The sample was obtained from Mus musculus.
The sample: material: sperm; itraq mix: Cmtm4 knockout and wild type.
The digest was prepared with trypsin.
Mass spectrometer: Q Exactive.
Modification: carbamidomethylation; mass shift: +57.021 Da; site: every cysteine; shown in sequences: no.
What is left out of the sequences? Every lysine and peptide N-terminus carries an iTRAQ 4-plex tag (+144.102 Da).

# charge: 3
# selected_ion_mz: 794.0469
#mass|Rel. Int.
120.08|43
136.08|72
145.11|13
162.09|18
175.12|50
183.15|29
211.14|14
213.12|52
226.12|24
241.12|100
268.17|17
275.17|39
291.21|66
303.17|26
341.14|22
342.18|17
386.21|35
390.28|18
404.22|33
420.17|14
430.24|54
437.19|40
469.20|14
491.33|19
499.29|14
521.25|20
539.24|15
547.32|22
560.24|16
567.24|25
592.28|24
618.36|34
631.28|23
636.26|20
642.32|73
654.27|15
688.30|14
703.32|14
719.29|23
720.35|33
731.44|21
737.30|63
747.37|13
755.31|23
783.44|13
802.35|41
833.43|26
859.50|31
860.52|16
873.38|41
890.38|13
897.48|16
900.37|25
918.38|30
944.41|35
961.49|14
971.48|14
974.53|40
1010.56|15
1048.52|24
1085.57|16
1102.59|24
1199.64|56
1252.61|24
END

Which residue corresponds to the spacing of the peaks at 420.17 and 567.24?
For a gap of 147.07, the match is phenylalanine (F), with residue mass 147.07.

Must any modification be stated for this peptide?
The answer is no.

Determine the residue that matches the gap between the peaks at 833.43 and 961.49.
The separation is 128.06, consistent with glutamine (Q) at residue mass 128.06.

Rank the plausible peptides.
DCFSTYPLGFSQLQASQMR [0.99]

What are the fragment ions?
mz,ion
120.08,immonium F
136.08,immonium Y
145.11,cleaved tag
175.12,y1
268.17,internal-PLG
420.17,b2
521.25,y4
539.24,a3
567.24,b3
592.28,y5
636.26,b4-H2O
654.27,b4
703.32,y6-NH3
720.35,y6
737.30,b5-H2O
755.31,b5
833.43,y7
890.38,a6
900.37,b6-H2O
918.38,b6
961.49,y8
1048.52,y9
1252.61,y11

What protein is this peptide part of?
LETM1 domain-containing protein 1 (Letmd1, Q924L1), residues 237 to 255.